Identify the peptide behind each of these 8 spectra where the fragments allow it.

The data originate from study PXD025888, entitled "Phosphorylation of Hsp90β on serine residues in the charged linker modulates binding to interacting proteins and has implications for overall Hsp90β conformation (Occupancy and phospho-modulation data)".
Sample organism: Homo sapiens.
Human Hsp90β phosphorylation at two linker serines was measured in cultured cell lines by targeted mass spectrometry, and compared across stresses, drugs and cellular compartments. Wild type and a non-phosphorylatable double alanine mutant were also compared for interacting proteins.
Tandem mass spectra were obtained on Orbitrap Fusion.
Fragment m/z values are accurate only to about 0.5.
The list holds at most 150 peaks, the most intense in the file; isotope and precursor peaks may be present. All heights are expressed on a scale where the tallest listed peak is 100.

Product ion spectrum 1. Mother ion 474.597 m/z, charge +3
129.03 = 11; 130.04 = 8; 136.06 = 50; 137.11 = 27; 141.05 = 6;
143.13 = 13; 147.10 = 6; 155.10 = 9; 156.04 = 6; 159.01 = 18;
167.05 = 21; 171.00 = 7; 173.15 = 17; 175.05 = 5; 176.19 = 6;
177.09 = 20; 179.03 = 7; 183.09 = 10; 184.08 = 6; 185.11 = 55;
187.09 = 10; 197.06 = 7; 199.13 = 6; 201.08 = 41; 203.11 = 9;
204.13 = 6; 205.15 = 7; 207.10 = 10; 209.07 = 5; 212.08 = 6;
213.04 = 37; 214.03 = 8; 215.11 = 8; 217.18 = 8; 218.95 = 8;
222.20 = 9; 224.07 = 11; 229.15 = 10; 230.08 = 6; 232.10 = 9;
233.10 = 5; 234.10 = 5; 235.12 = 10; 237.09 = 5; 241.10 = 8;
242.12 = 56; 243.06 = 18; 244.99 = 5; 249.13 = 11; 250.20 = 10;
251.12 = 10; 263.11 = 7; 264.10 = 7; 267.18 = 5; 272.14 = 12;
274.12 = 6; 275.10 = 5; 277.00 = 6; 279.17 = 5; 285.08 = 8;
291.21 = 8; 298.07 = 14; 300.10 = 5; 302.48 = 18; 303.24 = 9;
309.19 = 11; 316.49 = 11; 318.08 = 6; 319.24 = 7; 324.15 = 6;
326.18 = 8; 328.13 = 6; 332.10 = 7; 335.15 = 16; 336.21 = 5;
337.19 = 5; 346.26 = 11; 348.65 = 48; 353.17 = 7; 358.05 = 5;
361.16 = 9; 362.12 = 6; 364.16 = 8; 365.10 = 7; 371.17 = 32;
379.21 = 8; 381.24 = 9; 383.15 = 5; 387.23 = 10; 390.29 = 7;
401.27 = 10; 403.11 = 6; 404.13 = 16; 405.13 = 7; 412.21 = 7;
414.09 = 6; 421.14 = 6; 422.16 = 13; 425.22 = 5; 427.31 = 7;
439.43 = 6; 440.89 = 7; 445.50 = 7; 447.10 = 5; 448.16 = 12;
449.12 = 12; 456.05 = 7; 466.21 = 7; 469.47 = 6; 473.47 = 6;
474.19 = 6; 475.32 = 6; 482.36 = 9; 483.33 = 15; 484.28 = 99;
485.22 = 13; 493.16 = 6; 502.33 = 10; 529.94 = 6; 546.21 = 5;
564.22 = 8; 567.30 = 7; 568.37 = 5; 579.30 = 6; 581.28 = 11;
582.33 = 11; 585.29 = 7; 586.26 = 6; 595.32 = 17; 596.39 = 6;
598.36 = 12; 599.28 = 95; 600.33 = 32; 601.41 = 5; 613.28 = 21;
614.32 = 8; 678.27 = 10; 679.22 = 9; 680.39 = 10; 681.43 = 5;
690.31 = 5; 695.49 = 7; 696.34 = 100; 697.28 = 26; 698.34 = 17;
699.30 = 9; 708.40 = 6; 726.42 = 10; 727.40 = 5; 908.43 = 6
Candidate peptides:
1) K[+8.0142]IEFSLPDLEGR[+10.0083] - very high, 99%
Formula: C51[13C]12H102N10[15N]6O20
Bond coverage: 8 of 11
Residues whose order the peaks leave open: K1-E3, F4-S5
Interpreted peaks:
mz,ion
167.05,y1-H2O
185.11,y1
222.20,a2
242.12,y2
348.65,y6++
353.17,y3-H2O
364.16,b6++
371.17,y3
379.21,b3
484.28,y4
485.22,y4 iso1
581.28,y5-H2O
595.32,b5-H2O
599.28,y5
600.33,y5 iso1
613.28,b5
614.32,b5 iso1
696.34,y6
697.28,y6 iso1
726.42,b6
727.40,b6 iso1

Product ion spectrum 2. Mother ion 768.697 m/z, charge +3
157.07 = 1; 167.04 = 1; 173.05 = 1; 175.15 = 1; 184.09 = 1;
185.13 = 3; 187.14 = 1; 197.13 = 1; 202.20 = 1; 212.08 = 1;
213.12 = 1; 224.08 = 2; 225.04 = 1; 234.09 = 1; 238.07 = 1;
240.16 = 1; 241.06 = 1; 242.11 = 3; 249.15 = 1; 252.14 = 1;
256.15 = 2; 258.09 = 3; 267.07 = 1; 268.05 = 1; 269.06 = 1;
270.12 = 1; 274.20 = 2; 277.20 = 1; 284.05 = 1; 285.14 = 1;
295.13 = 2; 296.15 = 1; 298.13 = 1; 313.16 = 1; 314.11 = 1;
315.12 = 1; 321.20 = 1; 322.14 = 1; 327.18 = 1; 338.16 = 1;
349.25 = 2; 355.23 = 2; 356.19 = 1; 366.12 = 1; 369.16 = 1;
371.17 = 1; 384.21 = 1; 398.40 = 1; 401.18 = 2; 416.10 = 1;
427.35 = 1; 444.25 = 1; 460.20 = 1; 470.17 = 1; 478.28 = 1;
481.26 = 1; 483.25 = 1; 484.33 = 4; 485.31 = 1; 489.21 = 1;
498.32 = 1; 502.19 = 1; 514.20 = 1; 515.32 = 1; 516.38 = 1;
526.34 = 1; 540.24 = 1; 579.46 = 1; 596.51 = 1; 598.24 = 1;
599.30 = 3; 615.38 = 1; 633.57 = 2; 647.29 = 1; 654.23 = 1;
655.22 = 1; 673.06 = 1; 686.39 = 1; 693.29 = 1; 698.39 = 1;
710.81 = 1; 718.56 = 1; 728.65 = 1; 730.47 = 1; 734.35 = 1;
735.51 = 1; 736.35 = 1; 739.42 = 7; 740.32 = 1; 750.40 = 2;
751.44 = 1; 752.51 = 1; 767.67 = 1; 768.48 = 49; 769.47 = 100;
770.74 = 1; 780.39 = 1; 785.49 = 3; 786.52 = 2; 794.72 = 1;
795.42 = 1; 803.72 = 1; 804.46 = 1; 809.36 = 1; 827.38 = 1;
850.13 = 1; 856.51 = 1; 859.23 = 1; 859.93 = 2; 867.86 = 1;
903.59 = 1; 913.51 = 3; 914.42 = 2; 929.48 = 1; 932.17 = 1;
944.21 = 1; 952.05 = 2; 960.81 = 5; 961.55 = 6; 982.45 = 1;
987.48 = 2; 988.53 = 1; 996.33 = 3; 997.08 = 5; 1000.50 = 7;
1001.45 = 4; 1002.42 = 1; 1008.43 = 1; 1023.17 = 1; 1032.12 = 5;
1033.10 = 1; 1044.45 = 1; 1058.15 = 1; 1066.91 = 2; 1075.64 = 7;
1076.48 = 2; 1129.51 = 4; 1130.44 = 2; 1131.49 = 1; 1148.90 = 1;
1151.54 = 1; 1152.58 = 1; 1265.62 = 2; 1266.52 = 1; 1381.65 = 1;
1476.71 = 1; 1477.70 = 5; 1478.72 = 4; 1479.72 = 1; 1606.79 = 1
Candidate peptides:
1) GPSAAGEQEPDK[+8.0142]ESGASVDEVAR[+10.0083] - very high, 99%
Formula: C80[13C]12H148N22[15N]6O40
Bond coverage: 18 of 22
Residues whose order the peaks leave open: G1-P2, G6-E7, Q8-E9, P10-D11
Interpreted peaks:
mz,ion
185.13,y1
224.08,b3-H2O
242.11,b3
256.15,y2
295.13,b4-H2O
313.16,b4
338.16,y3-NH3
355.23,y3
384.21,b5
484.33,y4
485.31,y4 iso1
599.30,y5
633.57,y12++
698.39,y6
739.42,y14++
785.49,y7
786.52,y7 iso1
809.36,b9-H2O
827.38,b9
856.51,y8
867.86,y16++
913.51,y9
914.42,y9 iso1
960.81,y18++
982.45,y10-H2O
996.33,y19++
1000.50,y10
1001.45,y10 iso1
1032.12,y20++
1075.64,y21++
1129.51,y11
1130.44,y11 iso1
1265.62,y12
1266.52,y12 iso1
1477.70,y14
1478.72,y14 iso1

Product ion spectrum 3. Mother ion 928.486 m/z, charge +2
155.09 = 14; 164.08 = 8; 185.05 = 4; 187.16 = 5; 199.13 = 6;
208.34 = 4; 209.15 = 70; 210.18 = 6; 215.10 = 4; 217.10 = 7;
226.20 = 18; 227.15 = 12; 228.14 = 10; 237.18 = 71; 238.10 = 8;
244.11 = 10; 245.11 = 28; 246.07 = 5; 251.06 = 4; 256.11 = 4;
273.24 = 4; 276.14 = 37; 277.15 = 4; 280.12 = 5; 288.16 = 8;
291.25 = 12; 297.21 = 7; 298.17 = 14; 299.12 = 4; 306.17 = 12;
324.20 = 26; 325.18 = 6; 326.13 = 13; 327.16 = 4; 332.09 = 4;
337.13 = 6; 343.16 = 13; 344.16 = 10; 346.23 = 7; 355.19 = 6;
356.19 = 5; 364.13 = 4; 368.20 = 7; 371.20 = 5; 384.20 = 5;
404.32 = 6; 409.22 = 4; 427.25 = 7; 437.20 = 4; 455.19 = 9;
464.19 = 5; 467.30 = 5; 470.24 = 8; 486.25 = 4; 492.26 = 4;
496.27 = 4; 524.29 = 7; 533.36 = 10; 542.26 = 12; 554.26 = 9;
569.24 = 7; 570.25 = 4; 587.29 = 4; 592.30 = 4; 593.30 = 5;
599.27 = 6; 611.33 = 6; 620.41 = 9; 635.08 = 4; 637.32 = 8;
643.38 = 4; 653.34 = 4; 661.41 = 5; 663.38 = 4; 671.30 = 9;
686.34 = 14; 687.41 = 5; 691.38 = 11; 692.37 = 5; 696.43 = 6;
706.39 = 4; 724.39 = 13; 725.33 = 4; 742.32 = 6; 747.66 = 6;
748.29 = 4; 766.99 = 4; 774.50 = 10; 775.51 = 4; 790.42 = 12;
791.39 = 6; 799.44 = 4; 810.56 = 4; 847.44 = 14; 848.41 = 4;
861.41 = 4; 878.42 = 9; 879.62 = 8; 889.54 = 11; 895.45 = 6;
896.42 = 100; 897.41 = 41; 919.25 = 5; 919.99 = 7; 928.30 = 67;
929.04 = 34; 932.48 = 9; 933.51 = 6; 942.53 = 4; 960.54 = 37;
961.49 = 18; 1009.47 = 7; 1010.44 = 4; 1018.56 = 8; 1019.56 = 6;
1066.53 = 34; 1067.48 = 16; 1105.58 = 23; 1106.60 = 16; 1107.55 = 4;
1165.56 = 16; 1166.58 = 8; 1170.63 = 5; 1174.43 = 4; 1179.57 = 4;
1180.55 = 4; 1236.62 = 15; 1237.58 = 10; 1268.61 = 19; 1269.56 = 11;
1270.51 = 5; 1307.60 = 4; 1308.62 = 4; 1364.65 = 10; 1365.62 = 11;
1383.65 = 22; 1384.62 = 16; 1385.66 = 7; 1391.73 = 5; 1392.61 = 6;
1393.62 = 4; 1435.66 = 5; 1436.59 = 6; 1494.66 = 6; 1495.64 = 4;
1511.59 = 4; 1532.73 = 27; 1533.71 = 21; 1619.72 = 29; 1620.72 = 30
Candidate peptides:
1) HVSPAGAAVGIPLSEDEAK[+8.0142] - very high, 99%
Formula: C74[13C]6H130N20[15N]2O28
Bond coverage: 17 of 18
Residues whose order the peaks leave open: H1-V2
Interpreted peaks:
mz,ion
155.09,y1
209.15,a2
226.20,y2
237.18,b2
306.17,b3-H2O
324.20,b3
337.13,y3-H2O
355.19,y3
464.19,a5
470.24,y4
492.26,b5
592.30,a7
599.27,y5
620.41,b7
663.38,a8
686.34,y6
687.41,y6 iso1
691.38,b8
692.37,b8 iso1
790.42,b9
791.39,b9 iso1
799.44,y7
847.44,b10
848.41,b10 iso1
878.42,y8-H2O
896.42,y8
897.41,y8 iso1
932.48,a11
942.53,b11-H2O
960.54,b11
961.49,b11 iso1
1009.47,y9
1010.44,y9 iso1
1066.53,y10
1067.48,y10 iso1
1165.56,y11
1166.58,y11 iso1
1170.63,b13
1236.62,y12
1237.58,y12 iso1
1307.60,y13
1308.62,y13 iso1
1364.65,y14
1365.62,y14 iso1
1435.66,y15
1436.59,y15 iso1
1532.73,y16
1533.71,y16 iso1
1619.72,y17
1620.72,y17 iso1

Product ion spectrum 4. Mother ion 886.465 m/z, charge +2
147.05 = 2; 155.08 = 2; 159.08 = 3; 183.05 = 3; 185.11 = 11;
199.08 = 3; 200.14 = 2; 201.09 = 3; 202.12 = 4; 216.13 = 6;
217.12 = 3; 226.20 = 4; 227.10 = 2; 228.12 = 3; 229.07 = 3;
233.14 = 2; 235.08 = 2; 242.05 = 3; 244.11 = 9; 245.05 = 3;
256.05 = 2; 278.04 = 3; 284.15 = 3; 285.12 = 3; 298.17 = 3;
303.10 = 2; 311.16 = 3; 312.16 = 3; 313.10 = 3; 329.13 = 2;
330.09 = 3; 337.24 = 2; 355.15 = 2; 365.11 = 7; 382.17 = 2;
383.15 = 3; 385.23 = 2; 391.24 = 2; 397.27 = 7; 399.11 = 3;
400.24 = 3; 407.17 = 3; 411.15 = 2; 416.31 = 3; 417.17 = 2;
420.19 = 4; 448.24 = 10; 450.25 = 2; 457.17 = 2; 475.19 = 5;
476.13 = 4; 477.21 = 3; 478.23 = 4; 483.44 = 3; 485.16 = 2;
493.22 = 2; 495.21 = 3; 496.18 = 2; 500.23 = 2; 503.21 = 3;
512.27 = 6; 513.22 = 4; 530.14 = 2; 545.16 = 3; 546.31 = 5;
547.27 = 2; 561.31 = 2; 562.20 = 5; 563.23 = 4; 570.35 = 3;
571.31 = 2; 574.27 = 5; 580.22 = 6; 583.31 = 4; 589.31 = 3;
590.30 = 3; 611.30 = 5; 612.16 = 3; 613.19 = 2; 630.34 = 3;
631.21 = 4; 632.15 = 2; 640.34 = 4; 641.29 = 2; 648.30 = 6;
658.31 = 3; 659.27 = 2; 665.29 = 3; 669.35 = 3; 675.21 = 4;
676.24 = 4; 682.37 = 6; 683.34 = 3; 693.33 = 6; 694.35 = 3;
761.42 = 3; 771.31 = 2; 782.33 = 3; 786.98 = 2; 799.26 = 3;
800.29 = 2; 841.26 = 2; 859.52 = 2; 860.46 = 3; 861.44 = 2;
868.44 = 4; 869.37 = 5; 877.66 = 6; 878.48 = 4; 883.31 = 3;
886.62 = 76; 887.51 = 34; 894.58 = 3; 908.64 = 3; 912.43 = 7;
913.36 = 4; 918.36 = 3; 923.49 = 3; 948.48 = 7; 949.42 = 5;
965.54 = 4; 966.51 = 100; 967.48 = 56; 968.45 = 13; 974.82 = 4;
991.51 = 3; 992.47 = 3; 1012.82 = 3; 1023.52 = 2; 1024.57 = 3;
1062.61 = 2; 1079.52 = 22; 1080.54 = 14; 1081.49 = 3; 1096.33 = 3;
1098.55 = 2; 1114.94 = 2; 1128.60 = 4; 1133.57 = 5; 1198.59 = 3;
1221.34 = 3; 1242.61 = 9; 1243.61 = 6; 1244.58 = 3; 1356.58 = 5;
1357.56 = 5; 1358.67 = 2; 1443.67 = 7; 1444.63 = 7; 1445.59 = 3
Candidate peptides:
1) ISQSNYIPTQQDVLR[+10.0083] - very high, 99%
Formula: C70[13C]6H124N18[15N]4O26
Bond coverage: 9 of 14
Residues whose order the peaks leave open: I1-S2, S4-N5, P8-Q10, Q11-D12
Interpreted peaks:
mz,ion
183.05,b2-H2O
185.11,y1
201.09,b2
298.17,y2
311.16,b3-H2O
329.13,b3
397.27,y3
399.11,b4-NH3
495.21,y4-NH3
530.14,b5
640.34,y5
665.29,a6
676.24,b6-NH3
693.33,b6
694.35,b6 iso1
948.48,y8-H2O
966.51,y8
967.48,y8 iso1
1079.52,y9
1080.54,y9 iso1
1242.61,y10

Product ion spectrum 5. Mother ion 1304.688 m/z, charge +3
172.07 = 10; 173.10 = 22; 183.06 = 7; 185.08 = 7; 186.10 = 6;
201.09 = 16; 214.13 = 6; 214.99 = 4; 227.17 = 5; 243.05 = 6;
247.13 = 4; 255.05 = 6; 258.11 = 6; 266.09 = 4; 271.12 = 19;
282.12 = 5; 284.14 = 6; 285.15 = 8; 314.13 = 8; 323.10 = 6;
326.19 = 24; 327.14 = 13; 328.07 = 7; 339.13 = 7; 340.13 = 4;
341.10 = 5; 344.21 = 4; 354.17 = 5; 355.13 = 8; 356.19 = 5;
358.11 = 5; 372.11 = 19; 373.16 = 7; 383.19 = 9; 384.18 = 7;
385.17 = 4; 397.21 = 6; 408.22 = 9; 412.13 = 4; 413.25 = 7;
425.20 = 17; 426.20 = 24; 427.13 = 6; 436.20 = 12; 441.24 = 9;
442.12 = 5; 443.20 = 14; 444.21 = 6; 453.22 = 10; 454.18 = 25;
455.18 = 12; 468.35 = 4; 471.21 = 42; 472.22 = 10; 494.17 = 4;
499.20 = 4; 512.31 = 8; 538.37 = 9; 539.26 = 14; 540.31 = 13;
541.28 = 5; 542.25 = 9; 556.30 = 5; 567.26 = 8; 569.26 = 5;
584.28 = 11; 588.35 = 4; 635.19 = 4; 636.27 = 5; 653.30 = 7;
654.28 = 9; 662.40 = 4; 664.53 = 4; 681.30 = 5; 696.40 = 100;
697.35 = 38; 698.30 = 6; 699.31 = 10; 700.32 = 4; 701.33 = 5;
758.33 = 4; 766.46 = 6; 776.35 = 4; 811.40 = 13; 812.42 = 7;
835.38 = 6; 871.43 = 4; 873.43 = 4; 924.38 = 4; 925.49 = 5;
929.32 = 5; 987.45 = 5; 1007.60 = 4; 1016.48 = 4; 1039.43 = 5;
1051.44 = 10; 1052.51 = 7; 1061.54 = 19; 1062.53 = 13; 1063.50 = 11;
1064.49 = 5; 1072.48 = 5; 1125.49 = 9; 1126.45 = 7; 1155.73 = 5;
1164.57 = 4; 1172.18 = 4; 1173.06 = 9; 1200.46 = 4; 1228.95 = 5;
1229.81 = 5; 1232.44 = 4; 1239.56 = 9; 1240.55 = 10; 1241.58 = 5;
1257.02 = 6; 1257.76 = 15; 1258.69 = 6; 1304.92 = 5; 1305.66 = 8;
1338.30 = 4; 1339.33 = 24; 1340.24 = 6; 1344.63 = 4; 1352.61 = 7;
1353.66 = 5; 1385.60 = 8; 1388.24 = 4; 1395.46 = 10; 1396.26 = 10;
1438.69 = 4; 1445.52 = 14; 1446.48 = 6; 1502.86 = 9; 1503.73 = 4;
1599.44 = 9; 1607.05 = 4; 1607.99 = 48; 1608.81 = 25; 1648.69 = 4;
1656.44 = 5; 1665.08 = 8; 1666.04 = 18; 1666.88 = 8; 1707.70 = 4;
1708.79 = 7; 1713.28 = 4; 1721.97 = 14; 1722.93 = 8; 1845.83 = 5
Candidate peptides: no confident match

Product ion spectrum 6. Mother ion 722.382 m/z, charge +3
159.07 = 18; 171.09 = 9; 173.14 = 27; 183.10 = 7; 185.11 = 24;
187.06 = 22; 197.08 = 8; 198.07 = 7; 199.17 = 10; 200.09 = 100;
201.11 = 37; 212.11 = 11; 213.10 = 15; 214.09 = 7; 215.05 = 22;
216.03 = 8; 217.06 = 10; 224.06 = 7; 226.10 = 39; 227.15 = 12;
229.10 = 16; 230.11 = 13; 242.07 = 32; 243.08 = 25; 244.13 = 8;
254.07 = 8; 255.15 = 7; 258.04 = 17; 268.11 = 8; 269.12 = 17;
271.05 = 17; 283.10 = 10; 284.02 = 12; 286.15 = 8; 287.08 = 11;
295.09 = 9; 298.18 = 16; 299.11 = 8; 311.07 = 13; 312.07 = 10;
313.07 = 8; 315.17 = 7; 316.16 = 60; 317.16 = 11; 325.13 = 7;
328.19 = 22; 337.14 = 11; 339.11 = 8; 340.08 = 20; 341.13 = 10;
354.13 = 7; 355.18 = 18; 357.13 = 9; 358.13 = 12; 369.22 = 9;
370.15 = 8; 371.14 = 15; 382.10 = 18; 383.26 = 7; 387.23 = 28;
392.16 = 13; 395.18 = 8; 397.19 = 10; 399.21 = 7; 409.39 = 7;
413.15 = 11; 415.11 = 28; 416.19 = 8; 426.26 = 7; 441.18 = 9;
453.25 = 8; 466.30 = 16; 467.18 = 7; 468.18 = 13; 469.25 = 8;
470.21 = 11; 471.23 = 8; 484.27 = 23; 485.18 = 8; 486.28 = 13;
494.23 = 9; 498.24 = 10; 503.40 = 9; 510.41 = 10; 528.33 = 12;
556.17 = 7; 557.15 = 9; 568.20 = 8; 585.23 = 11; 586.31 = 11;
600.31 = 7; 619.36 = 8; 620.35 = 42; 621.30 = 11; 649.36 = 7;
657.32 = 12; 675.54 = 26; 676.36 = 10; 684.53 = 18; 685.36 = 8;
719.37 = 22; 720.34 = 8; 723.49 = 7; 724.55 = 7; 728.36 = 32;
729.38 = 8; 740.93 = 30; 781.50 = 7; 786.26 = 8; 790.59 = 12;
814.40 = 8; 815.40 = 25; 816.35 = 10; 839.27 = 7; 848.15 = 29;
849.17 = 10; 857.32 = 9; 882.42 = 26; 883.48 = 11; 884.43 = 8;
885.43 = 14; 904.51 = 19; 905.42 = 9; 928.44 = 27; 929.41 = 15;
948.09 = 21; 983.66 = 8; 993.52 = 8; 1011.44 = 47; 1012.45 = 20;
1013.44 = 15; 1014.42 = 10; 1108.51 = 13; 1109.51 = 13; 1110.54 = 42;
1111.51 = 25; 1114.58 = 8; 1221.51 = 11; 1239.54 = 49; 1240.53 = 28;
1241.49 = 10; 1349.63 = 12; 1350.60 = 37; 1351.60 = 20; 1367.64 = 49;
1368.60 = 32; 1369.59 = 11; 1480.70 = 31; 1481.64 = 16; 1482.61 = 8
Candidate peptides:
1) AGAASLDVIQEVEYVK[+8.0142]EEAK[+8.0142] - very high, 99%
Formula: C82[13C]12H153N19[15N]4O34
Bond coverage: 16 of 19
Residues whose order the peaks leave open: A1-A3, A19-K20
Interpreted peaks:
mz,ion
200.09,b3
226.10,y2
271.05,b4
337.14,y3-H2O
340.08,b5-H2O
355.18,y3
358.13,b5
453.25,b6-H2O
484.27,y4
485.18,y4 iso1
528.33,b11++
568.20,b7-H2O
620.35,y5
621.30,y5 iso1
657.32,a8
684.53,y11++
719.37,y6
720.34,y6 iso1
740.93,y12++
790.59,y13++
848.15,y14++
882.42,y7
883.48,y7 iso1
904.51,y15++
948.09,y16++
983.66,y17++
1011.44,y8
1012.45,y8 iso1
1110.54,y9
1111.51,y9 iso1
1239.54,y10
1240.53,y10 iso1
1367.64,y11
1368.60,y11 iso1
1480.70,y12
1481.64,y12 iso1

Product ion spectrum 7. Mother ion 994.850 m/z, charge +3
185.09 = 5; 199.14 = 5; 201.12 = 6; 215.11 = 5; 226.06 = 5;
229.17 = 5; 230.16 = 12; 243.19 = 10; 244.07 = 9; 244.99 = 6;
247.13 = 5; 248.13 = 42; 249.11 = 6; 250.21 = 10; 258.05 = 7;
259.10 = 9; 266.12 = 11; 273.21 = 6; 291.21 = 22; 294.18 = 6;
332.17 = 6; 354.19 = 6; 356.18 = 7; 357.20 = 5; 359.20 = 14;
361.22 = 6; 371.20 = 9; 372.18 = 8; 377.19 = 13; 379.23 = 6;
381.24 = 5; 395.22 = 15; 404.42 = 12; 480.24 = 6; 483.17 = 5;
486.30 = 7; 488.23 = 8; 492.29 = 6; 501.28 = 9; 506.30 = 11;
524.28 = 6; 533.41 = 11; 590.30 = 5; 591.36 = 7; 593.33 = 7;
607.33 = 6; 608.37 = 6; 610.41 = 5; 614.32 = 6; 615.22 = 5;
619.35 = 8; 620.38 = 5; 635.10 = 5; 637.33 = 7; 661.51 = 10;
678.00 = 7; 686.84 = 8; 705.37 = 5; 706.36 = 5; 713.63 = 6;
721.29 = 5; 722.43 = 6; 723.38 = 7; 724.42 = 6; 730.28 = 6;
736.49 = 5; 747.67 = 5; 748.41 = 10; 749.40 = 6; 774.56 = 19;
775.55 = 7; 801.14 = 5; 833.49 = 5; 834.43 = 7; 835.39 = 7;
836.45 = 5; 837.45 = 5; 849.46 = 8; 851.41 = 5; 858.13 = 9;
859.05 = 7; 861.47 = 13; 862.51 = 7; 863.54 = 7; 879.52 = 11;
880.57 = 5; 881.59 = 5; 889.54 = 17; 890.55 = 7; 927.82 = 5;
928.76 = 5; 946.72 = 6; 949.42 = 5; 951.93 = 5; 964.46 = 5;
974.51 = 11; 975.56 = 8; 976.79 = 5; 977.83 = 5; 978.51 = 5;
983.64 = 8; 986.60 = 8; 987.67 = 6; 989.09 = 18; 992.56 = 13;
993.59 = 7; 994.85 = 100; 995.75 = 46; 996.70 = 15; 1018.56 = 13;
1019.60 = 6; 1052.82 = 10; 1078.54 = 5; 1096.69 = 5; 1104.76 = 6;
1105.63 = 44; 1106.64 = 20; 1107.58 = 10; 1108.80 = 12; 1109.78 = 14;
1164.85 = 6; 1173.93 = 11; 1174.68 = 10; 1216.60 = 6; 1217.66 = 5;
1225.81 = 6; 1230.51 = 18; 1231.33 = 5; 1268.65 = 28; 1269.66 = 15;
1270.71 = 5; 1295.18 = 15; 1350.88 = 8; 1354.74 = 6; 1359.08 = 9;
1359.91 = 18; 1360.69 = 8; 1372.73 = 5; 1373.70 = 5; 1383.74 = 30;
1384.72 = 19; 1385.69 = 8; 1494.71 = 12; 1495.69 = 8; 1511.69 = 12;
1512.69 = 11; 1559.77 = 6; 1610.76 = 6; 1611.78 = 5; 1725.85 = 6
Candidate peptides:
1) EK[+8.0142]EELELLK[+8.0142]EDVQDYSEDLQEIK[+8.0142]K[+8.0142] - very high, 99%
Formula: C104[13C]24H208N22[15N]8O49
Bond coverage: 19 of 23
Residues whose order the peaks leave open: E1-K2, E6-L7, K9-E10
Interpreted peaks:
mz,ion
248.13,b2-H2O
266.12,b2
273.21,y2-H2O
291.21,y2
377.19,b3-H2O
395.22,b3
404.42,y3
524.28,b4
533.41,y4
637.33,b5
661.51,y5
686.84,b11++
736.49,b12++
748.41,b6-H2O
774.56,y6
775.55,y6 iso1
858.13,b14++
861.47,b7-H2O
879.52,b7
880.57,b7 iso1
889.54,y7
890.55,y7 iso1
989.09,prec-H2O+++
992.56,b8
993.59,b8 iso1
1018.56,y8
1019.60,y8 iso1
1052.82,y17++
1105.63,y9
1106.64,y9 iso1
1173.93,y19++
1225.81,b20++
1230.51,y20++
1268.65,y10
1269.66,y10 iso1
1354.74,b11-H2O
1372.73,b11
1373.70,b11 iso1
1383.74,y11
1384.72,y11 iso1
1511.69,y12
1512.69,y12 iso1
1610.76,y13
1611.78,y13 iso1
1725.85,y14

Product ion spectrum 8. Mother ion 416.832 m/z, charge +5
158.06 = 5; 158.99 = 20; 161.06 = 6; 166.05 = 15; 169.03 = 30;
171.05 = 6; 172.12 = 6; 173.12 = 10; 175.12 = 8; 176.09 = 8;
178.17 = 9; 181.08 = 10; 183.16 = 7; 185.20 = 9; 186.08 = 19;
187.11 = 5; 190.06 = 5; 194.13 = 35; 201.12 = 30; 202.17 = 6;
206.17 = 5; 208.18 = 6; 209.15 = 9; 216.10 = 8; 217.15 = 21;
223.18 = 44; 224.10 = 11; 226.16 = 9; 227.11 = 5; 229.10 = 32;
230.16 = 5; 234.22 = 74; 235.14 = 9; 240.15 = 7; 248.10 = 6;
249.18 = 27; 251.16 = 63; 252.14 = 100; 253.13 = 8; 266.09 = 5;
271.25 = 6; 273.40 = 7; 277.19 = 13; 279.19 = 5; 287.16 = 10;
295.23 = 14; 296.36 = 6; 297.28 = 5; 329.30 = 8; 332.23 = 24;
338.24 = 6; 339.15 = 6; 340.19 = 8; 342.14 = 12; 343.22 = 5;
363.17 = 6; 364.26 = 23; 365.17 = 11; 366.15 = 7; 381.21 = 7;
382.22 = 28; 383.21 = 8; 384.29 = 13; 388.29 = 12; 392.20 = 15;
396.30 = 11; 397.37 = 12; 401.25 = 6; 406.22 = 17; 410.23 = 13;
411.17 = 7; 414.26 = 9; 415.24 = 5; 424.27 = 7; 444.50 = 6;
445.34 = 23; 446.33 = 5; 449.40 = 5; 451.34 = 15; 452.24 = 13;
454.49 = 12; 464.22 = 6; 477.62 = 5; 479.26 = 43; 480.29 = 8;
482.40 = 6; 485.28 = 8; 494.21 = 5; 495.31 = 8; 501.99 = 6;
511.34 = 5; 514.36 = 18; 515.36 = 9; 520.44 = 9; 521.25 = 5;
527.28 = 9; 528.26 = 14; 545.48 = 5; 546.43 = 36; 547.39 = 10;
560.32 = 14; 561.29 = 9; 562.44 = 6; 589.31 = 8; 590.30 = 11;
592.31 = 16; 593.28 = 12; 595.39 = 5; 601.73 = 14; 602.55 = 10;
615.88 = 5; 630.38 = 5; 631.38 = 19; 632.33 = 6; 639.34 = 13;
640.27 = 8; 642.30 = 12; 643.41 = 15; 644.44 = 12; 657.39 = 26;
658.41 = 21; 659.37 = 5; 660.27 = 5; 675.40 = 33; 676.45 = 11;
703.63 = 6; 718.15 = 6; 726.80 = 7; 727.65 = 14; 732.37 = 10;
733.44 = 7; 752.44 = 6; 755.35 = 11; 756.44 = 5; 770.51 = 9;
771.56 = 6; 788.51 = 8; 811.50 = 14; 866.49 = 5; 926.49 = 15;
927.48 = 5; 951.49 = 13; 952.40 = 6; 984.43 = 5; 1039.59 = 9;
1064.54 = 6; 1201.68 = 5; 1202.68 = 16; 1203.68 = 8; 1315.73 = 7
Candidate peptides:
1) TGQPMIHIYLDK[+8.0142]ETGK[+8.0142]PK[+8.0142] - very high, 99%
Formula: C74[13C]18H150N18[15N]6O27S
Bond coverage: 13 of 17
Residues whose order the peaks leave open: T1-G2, M5-H7, P17-K18
Interpreted peaks:
mz,ion
158.99,b2
223.18,y4++
234.22,y2-H2O
252.14,y2
287.16,b3
384.29,b4
388.29,y3
406.22,y7++
445.34,y4
446.33,y4 iso1
520.44,y9++
546.43,y5
547.39,y5 iso1
657.39,y6-H2O
675.40,y6
676.45,y6 iso1
811.50,y7
926.49,y8
927.48,y8 iso1
1039.59,y9
1202.68,y10
1203.68,y10 iso1
1315.73,y11